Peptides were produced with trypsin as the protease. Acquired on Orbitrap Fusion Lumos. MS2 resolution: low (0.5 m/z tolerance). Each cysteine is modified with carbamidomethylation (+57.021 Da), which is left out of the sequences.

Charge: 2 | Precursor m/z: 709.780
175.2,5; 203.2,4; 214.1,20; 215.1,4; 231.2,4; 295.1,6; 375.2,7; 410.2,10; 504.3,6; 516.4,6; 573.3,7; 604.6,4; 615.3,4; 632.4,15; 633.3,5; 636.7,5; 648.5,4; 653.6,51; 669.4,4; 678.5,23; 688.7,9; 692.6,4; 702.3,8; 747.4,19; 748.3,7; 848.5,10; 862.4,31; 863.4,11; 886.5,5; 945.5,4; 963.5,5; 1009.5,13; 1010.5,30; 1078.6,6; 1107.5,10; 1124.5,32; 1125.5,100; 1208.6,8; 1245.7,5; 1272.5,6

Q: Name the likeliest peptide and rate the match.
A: FM[Oxidation]DFDDQEAER 99%

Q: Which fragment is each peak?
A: [(175.2, "y1"), (295.1, "b2"), (375.2, "y3"), (410.2, "b3"), (504.3, "y4"), (615.3, "y5-NH3"), (632.4, "y5"), (633.3, "y5 M+1"), (747.4, "y6"), (748.3, "y6 M+1"), (862.4, "y7"), (863.4, "y7 M+1"), (1009.5, "y8"), (1107.5, "y9-NH3"), (1124.5, "y9")]

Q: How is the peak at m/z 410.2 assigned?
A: The annotation at m/z 410.2 is b3, which stands for the first 3 residues (FMD), charge 1+.